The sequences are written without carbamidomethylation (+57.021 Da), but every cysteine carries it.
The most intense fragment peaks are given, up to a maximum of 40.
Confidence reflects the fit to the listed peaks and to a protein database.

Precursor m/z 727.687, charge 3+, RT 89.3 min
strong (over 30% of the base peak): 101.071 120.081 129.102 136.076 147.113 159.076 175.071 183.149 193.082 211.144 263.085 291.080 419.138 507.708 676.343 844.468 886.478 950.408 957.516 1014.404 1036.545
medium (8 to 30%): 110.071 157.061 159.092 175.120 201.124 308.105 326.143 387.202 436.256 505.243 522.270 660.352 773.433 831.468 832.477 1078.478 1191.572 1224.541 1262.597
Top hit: GPGNPVPGPLAPLPDYM[Oxidation]SEEK (fairly confident)
PTMs: oxidation on M17 | Cleavages seen: 7 of 20 | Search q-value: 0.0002 | Order not shown by the fragments: G1-N4, P5-V6, P7-G8, P9-L10, P12-L13, P14-E20
Interpreted peaks:
- y1, 147.113
- y8, 1014.404
- y8 2+, 507.708
- y10, 1224.541
- b4, 326.143
- b6, 522.270
- b8, 676.343
- b10, 886.478
- b11, 957.516
- y1-H2O, 129.102
- y8-CH4SO, 950.408
- b6-NH3, 505.243
- b12-H2O, 1036.545
- internal PGPLA, 436.256
- imm. Y, 136.076

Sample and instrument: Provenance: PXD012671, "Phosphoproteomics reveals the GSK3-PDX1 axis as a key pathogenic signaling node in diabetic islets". Species listed for the study: Homo sapiens and Mus musculus. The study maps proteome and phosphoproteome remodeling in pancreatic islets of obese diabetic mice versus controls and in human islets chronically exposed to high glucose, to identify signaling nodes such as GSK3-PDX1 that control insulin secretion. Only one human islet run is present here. The sample: material: pancreatic islets. Digestion of the proteins employed trypsin. Mass spectrometer: Q Exactive. Fragmentation method: HCD.